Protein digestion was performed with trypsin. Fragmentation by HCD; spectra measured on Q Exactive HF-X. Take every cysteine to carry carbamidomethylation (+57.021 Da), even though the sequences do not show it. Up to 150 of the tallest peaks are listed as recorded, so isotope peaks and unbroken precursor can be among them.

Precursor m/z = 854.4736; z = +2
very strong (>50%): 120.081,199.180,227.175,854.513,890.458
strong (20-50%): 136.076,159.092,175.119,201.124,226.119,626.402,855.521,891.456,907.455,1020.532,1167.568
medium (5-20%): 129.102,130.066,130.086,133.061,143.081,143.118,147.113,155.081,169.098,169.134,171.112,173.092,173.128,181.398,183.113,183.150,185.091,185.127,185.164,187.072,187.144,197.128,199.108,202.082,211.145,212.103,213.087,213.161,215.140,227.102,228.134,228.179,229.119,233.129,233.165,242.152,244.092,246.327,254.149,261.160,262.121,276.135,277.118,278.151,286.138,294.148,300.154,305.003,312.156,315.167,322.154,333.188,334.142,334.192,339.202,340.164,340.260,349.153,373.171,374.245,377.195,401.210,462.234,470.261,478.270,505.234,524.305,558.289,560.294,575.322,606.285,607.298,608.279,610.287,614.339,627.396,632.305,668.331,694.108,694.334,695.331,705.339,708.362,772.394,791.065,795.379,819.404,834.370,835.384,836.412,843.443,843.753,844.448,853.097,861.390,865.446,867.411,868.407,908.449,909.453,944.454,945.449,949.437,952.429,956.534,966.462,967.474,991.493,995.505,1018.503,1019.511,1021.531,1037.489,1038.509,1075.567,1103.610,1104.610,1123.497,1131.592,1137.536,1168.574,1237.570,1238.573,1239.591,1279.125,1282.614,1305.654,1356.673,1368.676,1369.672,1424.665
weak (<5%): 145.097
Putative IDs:
  ILLSNFLAQTEALM[Oxidation]K, 99%
Modifications: oxidation on M14
Chemical formula: C77H130N18O23S
Calculated mass: 1706.9277 Da
Precursor mass error: +2.9 ppm
Share of listed intensity explained: 26%
Backbone bonds with an ion: 9 of 14
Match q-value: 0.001
Stretches of unproven order: S4-F6, T10-E11, A12-L13
Ions assigned: Imm-F at 120.081 | y(1)-H2O at 129.102 | y(1)-NH3 at 130.086 | y(1) at 147.113 | a(2) at 199.180 | b(2) at 227.175 | b(2) isotope at 228.179 | y(2)-H2O at 276.135 | y(2)-NH3 at 277.118 | y(2) at 294.148 | internal-LSN at 315.167 | b(3) at 340.260 | internal-SNF at 349.153 | internal-LSNF at 462.234 | y(4) at 478.270 | b(5)-NH3 at 524.305 | y(6) at 708.362 | y(7)-NH3 at 819.404 | y(7) at 836.412 | y(8) at 907.455 | y(9) at 1020.532 | y(9) isotope at 1021.531 | y(10)-CH4SO at 1103.610 | y(10)-CH4SO isotope at 1104.610 | y(12) at 1368.676 | y(12) isotope at 1369.672